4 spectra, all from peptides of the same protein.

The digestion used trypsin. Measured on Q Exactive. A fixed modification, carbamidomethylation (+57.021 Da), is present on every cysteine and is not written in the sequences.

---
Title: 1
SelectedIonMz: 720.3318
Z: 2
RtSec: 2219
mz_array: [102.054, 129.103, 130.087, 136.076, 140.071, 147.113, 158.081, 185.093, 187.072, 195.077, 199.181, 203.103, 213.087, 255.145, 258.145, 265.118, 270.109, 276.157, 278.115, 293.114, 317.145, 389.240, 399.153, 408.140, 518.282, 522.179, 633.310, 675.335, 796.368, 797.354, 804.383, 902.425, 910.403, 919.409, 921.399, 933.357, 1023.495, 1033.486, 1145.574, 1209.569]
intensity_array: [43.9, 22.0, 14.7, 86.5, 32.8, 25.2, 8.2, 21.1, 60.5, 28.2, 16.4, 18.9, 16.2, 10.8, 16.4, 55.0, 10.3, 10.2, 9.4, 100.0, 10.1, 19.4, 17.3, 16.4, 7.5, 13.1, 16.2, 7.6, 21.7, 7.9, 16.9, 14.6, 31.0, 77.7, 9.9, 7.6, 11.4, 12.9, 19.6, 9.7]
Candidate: ETGELNYDEIEK - 99%
Peak assignments: 147.113 (y1); 276.157 (y2); 389.240 (y3); 518.282 (y4); 633.310 (y5); 796.368 (y6); 910.403 (y7); 1023.495 (y8); 1209.569 (y10); 129.103 (y1-H2O); 130.087 (y1-NH3); 258.145 (y2-H2O); 213.087 (b2-H2O); 270.109 (b3-H2O); 399.153 (b4-H2O); 102.054 (a1); 203.103 (a2); 408.140 (int YDE); 522.179 (int NYDE); 136.076 (immonium Y)

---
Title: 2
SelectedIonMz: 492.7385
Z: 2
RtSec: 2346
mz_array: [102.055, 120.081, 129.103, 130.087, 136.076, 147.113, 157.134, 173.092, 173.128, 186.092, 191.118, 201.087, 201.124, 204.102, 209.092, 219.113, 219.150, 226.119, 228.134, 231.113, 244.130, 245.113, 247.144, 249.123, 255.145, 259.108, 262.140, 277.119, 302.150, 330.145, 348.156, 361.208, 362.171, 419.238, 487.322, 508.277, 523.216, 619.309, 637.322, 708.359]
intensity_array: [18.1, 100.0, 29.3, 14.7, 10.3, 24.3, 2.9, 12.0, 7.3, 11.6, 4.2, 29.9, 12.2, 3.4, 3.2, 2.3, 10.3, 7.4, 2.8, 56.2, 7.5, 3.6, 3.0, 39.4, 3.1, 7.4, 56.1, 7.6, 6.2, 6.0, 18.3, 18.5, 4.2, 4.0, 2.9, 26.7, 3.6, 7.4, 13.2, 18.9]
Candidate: EFAEFVDK - 99%
Peak assignments: 147.113 (y1); 262.140 (y2); 361.208 (y3); 508.277 (y4); 637.322 (y5); 708.359 (y6); 277.119 (b2); 348.156 (b3); 129.103 (y1-H2O); 130.087 (y1-NH3); 244.130 (y2-H2O); 245.113 (y2-NH3); 619.309 (y5-H2O); 259.108 (b2-H2O); 330.145 (b3-H2O); 102.055 (a1); 249.123 (a2); 173.092 (int AE-CO); 191.118 (int FA-CO); 201.087 (int AE); 219.113 (int FA); 219.150 (int FV-CO); 247.144 (int FV); 362.171 (int FVD); 120.081 (immonium F)

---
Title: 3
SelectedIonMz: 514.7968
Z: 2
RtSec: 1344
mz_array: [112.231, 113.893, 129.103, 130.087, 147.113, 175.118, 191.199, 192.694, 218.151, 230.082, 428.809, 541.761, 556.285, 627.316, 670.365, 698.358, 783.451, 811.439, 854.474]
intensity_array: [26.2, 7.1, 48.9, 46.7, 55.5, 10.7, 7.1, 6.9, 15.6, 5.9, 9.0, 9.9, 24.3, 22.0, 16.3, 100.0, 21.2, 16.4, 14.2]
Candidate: VRDNAAALAK - 99%
Peak assignments: 147.113 (y1); 218.151 (y2); 556.285 (b5); 627.316 (b6); 698.358 (b7); 811.439 (b8); 129.103 (y1-H2O); 130.087 (y1-NH3); 670.365 (a7); 783.451 (a8)

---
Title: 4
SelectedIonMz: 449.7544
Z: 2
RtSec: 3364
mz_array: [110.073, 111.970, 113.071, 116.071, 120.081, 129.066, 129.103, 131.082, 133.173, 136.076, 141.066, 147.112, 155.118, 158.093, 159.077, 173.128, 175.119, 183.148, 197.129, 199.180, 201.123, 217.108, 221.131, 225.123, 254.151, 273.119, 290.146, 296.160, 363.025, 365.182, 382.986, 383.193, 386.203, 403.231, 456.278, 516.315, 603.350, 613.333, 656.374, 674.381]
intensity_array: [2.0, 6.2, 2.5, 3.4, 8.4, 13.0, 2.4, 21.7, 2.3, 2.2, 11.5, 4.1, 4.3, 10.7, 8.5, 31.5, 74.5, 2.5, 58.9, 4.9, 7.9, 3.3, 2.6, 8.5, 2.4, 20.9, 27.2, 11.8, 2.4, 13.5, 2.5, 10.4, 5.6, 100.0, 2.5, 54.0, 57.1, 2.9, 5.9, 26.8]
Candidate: (pyro)-QIASIIDR - 99%
Peak assignments: 175.119 (y1); 290.146 (y2); 403.231 (y3); 516.315 (y4); 603.350 (y5); 674.381 (y6); 225.123 (b2); 296.160 (b3); 383.193 (b4); 158.093 (y1-NH3); 273.119 (y2-NH3); 386.203 (y3-NH3); 656.374 (y6-H2O); 365.182 (b4-H2O); 197.129 (a2); 131.082 (int AS-CO); 141.066 (int AS-H2O); 159.077 (int AS); 173.128 (int SI-CO); 201.123 (int SI)

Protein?
Serine hydroxymethyltransferase (glyA, S6A353, Treponema pedis).

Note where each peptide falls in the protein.
ETGELNYDEIEK (211-222), EFAEFVDK (309-316), VRDNAAALAK (352-361), QIASIIDR (442-449).

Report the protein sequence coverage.
38 of 506 residues covered (8%).